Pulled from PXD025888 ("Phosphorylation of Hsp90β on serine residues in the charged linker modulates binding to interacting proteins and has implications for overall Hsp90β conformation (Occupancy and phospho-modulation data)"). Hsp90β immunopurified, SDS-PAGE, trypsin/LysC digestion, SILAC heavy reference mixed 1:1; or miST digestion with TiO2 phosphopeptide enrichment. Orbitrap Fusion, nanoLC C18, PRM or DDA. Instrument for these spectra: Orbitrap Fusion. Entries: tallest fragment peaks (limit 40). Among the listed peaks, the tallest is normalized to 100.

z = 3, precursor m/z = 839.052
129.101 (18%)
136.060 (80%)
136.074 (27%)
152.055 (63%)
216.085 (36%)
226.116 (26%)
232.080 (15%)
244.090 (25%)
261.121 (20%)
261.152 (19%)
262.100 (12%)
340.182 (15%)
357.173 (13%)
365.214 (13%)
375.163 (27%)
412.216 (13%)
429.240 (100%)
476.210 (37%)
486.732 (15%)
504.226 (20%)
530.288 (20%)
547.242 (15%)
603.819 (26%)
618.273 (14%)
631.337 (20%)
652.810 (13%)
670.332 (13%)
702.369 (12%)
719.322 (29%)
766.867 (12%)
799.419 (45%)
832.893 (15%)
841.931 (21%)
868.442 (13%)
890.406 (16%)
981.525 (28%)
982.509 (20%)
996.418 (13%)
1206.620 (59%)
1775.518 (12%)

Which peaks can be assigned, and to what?
  261.15 y2 +NK
  429.24 y4 +PA
  530.29 y5 +T
  631.34 y6 +T
  702.37 y7 +A
  799.42 y8 +P
  652.81 y12²⁺
  890.41 y16²⁺
  262.10 b3 +SSS
  504.23 b5 +LE
  996.42 b9
  129.10 y1-H2O
  412.22 y4-NH3
  868.44 y9-H3PO4
  981.53 y10-H3PO4
  1206.62 y12-H3PO4
  603.82 y12-H3PO4²⁺
  244.09 b3-H2O
  357.17 b4-H2O
  226.12 int PQ
  261.12 int PY
  375.16 int PYN
  476.21 int TPYN
  136.07 imm(Y)

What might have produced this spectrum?
SSSLEMTPYNTPQLS[Phospho]PATTPANK, probability 99%

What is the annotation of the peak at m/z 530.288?
mz=530.288; ion=y5; description=the last 5 residues (TPANK), charge 1+

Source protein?
GTPase-activating protein and VPS9 domain-containing protein 1 (GAPVD1, Q14C86), residues 452 to 474.